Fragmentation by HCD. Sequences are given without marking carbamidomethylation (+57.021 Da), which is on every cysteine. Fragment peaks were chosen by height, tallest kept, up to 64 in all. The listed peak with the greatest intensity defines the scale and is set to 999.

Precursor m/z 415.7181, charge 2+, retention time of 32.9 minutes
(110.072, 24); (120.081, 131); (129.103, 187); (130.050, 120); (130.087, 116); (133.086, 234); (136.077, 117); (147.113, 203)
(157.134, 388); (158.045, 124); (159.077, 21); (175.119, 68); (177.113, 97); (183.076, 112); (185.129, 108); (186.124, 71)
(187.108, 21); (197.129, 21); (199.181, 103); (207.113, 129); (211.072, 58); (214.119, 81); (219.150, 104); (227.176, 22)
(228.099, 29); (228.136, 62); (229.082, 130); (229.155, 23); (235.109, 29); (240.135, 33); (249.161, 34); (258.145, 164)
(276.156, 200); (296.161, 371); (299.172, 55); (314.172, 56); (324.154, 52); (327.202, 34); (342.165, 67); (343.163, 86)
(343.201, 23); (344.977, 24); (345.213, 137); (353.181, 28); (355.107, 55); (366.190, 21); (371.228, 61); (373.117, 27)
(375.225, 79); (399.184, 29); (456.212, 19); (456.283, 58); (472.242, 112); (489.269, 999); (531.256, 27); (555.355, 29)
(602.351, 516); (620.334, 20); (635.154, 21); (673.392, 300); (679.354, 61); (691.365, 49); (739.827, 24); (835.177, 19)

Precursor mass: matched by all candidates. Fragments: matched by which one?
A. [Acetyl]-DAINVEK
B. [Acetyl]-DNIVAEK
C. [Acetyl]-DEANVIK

Option A, [Acetyl]-DAINVEK. Ion matches (b and y): 10 for A, 4 for B and 3 for C.

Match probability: 0.99
Assigned peaks:
  129.103 y1-H2O+
  130.050 a1+
  130.087 y1-NH3+
  147.113 y1+
  157.134 int AI-CO
  158.045 b1+
  185.129 int AI
  186.124 int NV-CO
  211.072 b2-H2O+
  214.119 int NV
  228.136 int IN
  229.082 b2+
  258.145 y2-H2O+
  276.156 y2+
  299.172 int AIN
  314.172 a3+
  324.154 b3-H2O+
  327.202 int INV
  342.165 b3+
  343.163 int NVE
  375.225 y3+
  456.212 b4+
  472.242 y4-NH3+
  489.269 y4+
  602.351 y5+
  673.392 y6+